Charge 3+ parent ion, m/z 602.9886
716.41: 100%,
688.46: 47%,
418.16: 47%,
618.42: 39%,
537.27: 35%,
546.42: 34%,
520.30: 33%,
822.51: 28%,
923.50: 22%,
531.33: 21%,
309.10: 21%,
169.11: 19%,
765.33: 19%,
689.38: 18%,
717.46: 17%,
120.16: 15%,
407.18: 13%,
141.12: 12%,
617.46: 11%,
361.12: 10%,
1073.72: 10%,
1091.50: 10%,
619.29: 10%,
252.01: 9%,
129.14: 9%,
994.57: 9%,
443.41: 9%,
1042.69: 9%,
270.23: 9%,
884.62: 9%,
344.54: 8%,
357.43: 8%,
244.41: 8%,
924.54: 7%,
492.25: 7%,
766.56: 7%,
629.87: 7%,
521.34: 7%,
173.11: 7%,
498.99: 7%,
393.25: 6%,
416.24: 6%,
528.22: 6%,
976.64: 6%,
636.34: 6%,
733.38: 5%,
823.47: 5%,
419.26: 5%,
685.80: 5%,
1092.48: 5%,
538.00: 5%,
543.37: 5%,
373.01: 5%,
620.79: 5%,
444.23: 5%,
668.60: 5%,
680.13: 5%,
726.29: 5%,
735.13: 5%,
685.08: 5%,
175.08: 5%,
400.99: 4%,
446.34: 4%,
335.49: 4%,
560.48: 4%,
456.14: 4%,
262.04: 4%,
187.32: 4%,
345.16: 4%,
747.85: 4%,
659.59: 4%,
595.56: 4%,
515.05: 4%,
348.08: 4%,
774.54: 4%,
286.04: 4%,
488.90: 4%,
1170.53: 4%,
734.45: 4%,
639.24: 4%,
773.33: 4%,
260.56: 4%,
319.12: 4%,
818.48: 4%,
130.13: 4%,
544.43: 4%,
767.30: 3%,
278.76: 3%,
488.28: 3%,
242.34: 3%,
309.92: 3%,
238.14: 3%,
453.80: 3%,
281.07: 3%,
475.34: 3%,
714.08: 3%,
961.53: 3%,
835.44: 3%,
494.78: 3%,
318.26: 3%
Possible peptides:
1) FRSEPVPATGFSIGVSR: 99%
Modifications: none; Chemical formula: C81H127N23O24; Theoretical neutral mass: 1805.9424 Da; Error: +0.9 ppm; Matched intensity: 61%; Cleavages seen: 13 of 16; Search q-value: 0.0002; From protein: Histidine--tRNA ligase (hisS, A0AAX3WJ73); Location: 352-368; Observed mass: 1805.944 Da; Residues whose order the peaks leave open: F1-E4
Peaks accounted for: 120.16 [immonium F], 175.08 [y1], 262.04 [y2], 309.10 [b5^2], 361.12 [y3], 407.18 [b7^2], 418.16 [y4], 419.26 [y4 13C], 520.30 [b4], 521.34 [b4 13C], 531.33 [y5], 537.27 [y11-H2O^2], 546.42 [y11^2], 617.46 [b5], 618.42 [y6], 619.29 [y6 13C], 688.46 [a6], 716.41 [b6], 717.46 [b6 13C], 765.33 [y7], 822.51 [y8], 823.47 [y8 13C], 884.62 [b8], 923.50 [y9], 924.54 [y9 13C], 994.57 [y10], 1042.69 [b10], 1091.50 [y11], 1092.48 [y11 13C]

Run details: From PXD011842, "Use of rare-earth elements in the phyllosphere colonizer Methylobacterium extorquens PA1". The sample is from Methylorubrum extorquens PA1. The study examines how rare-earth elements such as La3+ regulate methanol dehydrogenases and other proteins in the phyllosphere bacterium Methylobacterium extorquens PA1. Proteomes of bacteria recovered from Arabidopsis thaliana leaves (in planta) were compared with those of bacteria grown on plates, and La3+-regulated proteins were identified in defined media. Experimental condition: strain: PA1; material: bacterial cells. Digestion: trypsin. Recorded with HCD fragmentation (instrument: Orbitrap Fusion). The fragment scans are low resolution (about ±0.5 m/z).